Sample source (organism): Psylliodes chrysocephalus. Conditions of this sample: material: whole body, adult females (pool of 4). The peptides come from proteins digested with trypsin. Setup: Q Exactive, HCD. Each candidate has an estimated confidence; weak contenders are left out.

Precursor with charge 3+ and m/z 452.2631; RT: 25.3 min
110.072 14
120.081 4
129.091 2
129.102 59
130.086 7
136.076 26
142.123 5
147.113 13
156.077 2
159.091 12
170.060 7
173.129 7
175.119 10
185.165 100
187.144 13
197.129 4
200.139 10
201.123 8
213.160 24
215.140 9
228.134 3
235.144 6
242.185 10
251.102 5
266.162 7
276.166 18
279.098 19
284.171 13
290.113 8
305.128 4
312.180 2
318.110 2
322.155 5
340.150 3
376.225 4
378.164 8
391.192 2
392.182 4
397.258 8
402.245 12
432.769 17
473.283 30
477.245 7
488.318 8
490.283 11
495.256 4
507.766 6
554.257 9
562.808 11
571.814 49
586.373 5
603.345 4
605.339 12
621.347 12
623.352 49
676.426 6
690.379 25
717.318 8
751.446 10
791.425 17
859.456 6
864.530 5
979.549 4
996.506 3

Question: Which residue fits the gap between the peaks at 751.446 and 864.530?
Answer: The distance between the peaks is 113.084, which fits the residue mass of leucine or isoleucine (L/I), 113.084.

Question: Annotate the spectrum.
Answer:
y1 +K 147.113
y2 +H 284.171
y3 +I 397.258
y5 +PE 623.352
y5++ 312.180
y6 +K 751.446
y7 +I 864.530
y7++ 432.769
y8 +D 979.549
y8++ 490.283
y9++ +Y 571.814
y10++ +V 621.347
b2 +LV 213.160
b3 +Y 376.225
y1-H2O 129.102
y1-NH3 130.086
y2-H2O 266.162
y5-H2O 605.339
y9-H2O++ 562.808
a2 185.165
int IK 242.185
int YD-CO 251.102
int YD 279.098
int VYD 378.164
int YDI 392.182
int PEIH 477.245
imm(H) 110.072
imm(Y) 136.076

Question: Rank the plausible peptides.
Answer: LVYDIKPEIHK (0.99)
Probably mixed in: ITSDLSIR, 2+, precursor 452.76. Ions: y1 175.119, b2 215.140, y4 488.318, y5 603.345, y6 690.379, y7 791.425